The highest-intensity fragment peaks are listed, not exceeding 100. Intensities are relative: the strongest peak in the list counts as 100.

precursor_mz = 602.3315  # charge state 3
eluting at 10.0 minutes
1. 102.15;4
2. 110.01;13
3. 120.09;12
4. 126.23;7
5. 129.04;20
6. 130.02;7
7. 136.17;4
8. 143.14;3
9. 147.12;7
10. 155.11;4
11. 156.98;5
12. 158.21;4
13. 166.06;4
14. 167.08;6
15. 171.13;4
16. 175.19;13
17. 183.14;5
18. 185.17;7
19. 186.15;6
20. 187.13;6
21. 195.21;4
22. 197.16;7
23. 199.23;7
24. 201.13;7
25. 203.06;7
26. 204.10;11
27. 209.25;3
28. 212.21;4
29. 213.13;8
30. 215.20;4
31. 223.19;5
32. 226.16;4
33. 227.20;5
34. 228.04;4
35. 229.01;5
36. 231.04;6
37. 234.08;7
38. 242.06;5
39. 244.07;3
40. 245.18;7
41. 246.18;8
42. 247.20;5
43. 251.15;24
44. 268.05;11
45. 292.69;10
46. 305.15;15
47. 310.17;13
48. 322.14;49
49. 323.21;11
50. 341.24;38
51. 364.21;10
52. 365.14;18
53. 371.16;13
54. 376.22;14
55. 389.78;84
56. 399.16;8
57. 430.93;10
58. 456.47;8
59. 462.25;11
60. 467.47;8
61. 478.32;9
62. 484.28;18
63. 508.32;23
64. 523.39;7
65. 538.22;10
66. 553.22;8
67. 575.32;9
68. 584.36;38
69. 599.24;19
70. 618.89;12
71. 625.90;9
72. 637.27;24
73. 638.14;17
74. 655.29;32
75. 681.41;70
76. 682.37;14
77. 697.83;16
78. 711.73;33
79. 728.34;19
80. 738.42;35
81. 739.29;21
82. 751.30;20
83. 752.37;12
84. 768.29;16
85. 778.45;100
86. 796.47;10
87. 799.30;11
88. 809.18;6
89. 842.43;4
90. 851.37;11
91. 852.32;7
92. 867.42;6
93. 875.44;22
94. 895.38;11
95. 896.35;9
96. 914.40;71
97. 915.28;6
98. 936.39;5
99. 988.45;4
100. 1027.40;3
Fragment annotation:
y1 147.12
y2 204.10
y6 584.36
y6²⁺ 292.69
y7 681.41
y7²⁺ 341.24
y8 778.45
y8²⁺ 389.78
b4 371.16
b5 484.28
b6 599.24
b7 728.34
b8 799.30
b9 914.40
b10 1027.40
y1-H2O 129.04
y2-NH3 187.13
y7 isotope 682.37
b9 isotope 915.28
Interpretation: KGNAIDEADIPPPVAIGK
P(correct): 99%
Next best: none in contention
Modifications: none | Precursor mass error: -0.2 ppm | Matched intensity: 40% | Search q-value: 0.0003 | Observed mass: 1803.973 Da

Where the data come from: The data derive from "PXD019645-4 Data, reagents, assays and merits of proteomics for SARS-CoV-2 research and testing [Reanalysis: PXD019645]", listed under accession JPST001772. The proteins underwent trypsin digestion. The mass spectrometer used for acquisition was Orbitrap Fusion Lumos. Fragment masses are of low resolution, good to about 0.5 m/z.